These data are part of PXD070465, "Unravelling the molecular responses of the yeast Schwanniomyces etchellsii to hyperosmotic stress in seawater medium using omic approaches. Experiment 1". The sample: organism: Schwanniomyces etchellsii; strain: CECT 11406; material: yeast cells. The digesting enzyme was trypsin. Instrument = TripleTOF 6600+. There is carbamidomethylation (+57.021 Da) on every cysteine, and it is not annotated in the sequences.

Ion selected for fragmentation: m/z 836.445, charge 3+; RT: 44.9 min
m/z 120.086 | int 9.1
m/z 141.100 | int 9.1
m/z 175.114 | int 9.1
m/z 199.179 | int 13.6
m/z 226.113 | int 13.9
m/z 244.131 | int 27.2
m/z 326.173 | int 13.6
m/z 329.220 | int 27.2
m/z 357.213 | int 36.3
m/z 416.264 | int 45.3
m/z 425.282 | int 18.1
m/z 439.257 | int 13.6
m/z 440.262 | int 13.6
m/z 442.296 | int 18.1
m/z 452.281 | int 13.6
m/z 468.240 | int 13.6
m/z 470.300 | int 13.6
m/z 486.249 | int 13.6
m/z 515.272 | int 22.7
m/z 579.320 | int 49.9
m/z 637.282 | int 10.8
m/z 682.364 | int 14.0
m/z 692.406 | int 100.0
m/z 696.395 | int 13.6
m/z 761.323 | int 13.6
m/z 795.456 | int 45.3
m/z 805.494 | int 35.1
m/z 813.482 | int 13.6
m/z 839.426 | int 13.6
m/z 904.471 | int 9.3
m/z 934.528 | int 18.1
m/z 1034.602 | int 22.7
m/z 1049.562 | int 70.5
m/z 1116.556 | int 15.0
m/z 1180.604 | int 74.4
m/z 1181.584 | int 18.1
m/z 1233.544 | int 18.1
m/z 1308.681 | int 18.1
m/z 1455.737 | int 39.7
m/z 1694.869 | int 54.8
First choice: GSVLIETLPAAFQMDEIIYQLR, probability 99%
Calculated mass: 2506.3141 Da; Explained intensity: 73%; Backbone bonds with an ion: 14 of 21; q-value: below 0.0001; Neutral mass: 2506.313 Da; Residues whose order the peaks leave open: G1-V3, E6-T7, P9-A11, Q20-R22
Ions assigned:
416.264,y3
579.320,y4
692.406,y5
805.494,y6
934.528,y7
1049.562,y8
1180.604,y9
1308.681,y10
1455.737,y11
1694.869,y14
904.471,y15++
244.131,b3
357.213,b4
470.300,b5
813.482,b8
839.426,y14-NH3++
452.281,b5-H2O
682.364,b7-H2O
795.456,b8-H2O
1034.602,b11-H2O
329.220,a4